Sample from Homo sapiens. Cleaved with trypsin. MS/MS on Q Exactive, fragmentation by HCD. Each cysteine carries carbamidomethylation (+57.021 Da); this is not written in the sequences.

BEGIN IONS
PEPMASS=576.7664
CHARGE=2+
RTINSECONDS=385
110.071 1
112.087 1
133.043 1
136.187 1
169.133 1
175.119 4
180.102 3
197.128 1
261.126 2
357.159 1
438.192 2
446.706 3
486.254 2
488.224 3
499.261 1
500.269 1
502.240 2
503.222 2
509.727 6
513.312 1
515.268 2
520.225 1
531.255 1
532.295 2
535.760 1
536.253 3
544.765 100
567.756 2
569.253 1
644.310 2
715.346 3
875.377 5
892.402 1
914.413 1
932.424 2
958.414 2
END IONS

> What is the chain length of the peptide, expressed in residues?
A total of 9 residues.

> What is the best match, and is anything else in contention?
- LM[Oxidation]CAESNRR, near certain, 99%

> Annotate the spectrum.
prec-CH4SO++ at 544.765 | y7-NH3 at 875.377 | y1 at 175.119 | y8-CH4SO++ at 488.224 | y7++ at 446.706 | y6-NH3 at 715.346 | y5-NH3 at 644.310 | prec-H2O++ at 567.756 | y7-NH3++ at 438.192 | b2 at 261.126 | y4 at 532.295 | y4-NH3 at 515.268 | b2-CH4SO at 197.128 | y7 at 892.402 | b8-CH4SO at 914.413 | imm R-NH3 at 112.087 | y8++ at 520.225 | b3-CH4SO at 357.159 | imm C(cam) at 133.043

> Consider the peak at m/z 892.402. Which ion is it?
Assignment for m/z 892.402: y7, i.e. the last 7 residues (CAESNRR), charge 1+.

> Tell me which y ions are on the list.
y1, y4, y7 and y8.

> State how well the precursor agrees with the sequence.
Calculation gives m/z 576.7661, hence an error of +0.6 ppm.

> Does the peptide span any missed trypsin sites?
The count is 1, after R8.